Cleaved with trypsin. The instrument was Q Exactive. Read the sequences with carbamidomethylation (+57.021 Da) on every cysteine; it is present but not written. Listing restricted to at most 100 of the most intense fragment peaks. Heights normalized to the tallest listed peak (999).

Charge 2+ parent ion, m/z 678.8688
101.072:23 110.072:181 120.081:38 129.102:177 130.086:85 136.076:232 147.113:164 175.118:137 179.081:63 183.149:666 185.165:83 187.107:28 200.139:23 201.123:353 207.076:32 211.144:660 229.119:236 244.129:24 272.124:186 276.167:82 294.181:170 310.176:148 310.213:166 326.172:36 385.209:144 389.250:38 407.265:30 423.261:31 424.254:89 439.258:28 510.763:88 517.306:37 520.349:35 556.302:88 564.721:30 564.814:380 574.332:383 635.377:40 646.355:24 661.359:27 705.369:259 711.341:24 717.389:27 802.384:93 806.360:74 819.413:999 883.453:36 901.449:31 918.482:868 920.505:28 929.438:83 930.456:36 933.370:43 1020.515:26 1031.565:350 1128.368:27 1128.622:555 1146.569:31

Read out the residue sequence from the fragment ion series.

Precursor m/z 678.8688, charge 2+, neutral mass 1355.723 Da.

y series read C-terminus first; origin at water plus a proton (19.018):
y1 175.118: +156.100 = R
y2 276.167: +101.049 = T
y3 389.250: +113.083 = L/I
y4 517.306: +128.056 = Q
y5 574.332: +57.026 = G
y6 705.369: +131.037 = M
y7 819.413: +114.044 = N
y8 918.482: +99.069 = V
y9 1031.565: +113.083 = L/I
y10 1128.622: +97.057 = P
The whole peptide (MH+) lies 228.11 above the last y ion, matching a gap, perhaps D + L/I, or E + V, or M + P

b ladder, starting at 1.007 for a proton, read from the N-terminus:
b2 229.119: +228.112 = a gap, perhaps D + L/I, or E + V, or M + P
b3 326.172: +97.053 = P
b4 439.258: +113.086 = L/I

What the steps support is [gap 228.112]PLVNMGQLTR; they leave the rest open. Any L could be I.

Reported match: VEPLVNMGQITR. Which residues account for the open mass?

VE accounts for the 228.112 gap (calc. 228.111).
Calculated mass 1355.723 Da; observed 1355.723 Da.

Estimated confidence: very high
Peak assignments: 175.118 y1, 276.167 y2, 389.250 y3, 517.306 y4, 574.332 y5, 705.369 y6, 819.413 y7, 918.482 y8, 1031.565 y9, 1128.622 y10, 564.814 y10^2, 229.119 b2, 326.172 b3, 439.258 b4, 802.384 y7-NH3, 901.449 y8-NH3, 556.302 y10-NH3^2, 201.123 a2, 183.149 internal-PL-CO, 211.144 internal-PL, 310.213 internal-PLV, 424.254 internal-PLVN, 101.072 immonium Q